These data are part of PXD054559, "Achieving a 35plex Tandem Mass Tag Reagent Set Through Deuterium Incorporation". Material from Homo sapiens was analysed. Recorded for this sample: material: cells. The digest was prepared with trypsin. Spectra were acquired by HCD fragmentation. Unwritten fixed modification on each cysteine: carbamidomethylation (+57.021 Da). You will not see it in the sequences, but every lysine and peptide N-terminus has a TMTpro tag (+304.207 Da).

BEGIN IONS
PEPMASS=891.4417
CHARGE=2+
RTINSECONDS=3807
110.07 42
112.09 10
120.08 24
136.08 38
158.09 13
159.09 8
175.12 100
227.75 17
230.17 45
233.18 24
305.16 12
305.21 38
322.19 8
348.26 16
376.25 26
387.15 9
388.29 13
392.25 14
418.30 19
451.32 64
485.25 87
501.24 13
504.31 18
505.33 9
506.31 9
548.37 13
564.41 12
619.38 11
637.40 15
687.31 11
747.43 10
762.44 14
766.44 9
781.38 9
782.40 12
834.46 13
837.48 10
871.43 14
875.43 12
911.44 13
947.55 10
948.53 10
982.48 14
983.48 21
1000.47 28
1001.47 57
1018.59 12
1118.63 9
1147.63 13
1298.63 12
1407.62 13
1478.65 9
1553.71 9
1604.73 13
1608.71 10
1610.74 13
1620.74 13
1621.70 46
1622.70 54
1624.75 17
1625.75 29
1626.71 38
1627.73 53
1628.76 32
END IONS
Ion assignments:
y1 +R	175.12
y2 +F	322.19
y3 +Y	485.25
y5 +SD	687.31
y7 +AI	871.43
y8 +E	1000.47
b1 +A	376.25
b2 +Q	504.31
b4 +YD	782.40
b5 +E	911.44
b6 +A	982.48
y1-NH3	158.09
y2-NH3	305.16
a1	348.26
immonium R-NH3	112.09
immonium F	120.08
immonium Y	136.08
tag ion	305.21
Rank 1: AQYDEAISDYFR - 0.99
Mods: only the fixed ones; Elemental formula: C74[13C]7H117N17[15N]2O26; Share of listed intensity explained: 35%; Cleavages seen: 9 of 11; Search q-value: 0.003; Species: Homo sapiens; Observed mass: 1780.869 Da; Specificity: one end was not made by the enzyme